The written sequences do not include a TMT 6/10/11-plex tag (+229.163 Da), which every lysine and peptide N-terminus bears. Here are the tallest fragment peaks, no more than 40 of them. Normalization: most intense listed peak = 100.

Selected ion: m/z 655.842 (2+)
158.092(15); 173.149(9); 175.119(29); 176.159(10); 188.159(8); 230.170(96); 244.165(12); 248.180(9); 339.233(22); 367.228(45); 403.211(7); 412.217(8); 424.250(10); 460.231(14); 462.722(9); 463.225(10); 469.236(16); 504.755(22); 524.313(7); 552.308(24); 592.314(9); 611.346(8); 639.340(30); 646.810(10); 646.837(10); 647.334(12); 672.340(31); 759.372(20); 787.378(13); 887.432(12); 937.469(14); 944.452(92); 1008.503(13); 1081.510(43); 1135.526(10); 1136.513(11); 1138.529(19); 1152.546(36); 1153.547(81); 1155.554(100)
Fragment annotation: 175.119 [y1 +R]; 672.340 [y7]; 759.372 [y8 +S]; 887.432 [y9 +Q]; 944.452 [y10 +G]; 367.228 [b1 +H]; 424.250 [b2 +G]; 552.308 [b3 +Q]; 639.340 [b4 +S]; 412.217 [b6^2 +PS]; 937.469 [b7 +N]; 469.236 [b7^2]; 1008.503 [b8 +A]; 504.755 [b8^2]; 158.092 [y1-NH3]; 403.211 [b6-H2O^2]; 460.231 [b7-H2O^2]; 339.233 [a1]; 524.313 [a3]; 611.346 [a4]; 646.837 [p-H2O^2]; 230.170 [cleaved tag]; 647.334 [p-H2O^2 M+1]
Best candidate: HGQSPSNAAGR 0.99
Chemical formula: C50[13C]4H88N19[15N]O18; Share of listed intensity explained: 58%; Cleavages seen: 8 of 10; Protein: LD44824p (vlc, Q7K1T1); Protein positions: 231-241; Taxon: Drosophila melanogaster; Measured neutral mass: 1309.669 Da

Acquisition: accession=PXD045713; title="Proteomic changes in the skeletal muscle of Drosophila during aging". In terms of species, the sample is from Drosophila melanogaster. Experimental condition: run type: fraction series; strain: w1118; material: thorax (skeletal muscle), male; mixed conditions: age 1 week and 8 weeks; fraction: 2. For digestion, trypsin was used. MS2 spectra: HCD, acquired on Orbitrap Fusion.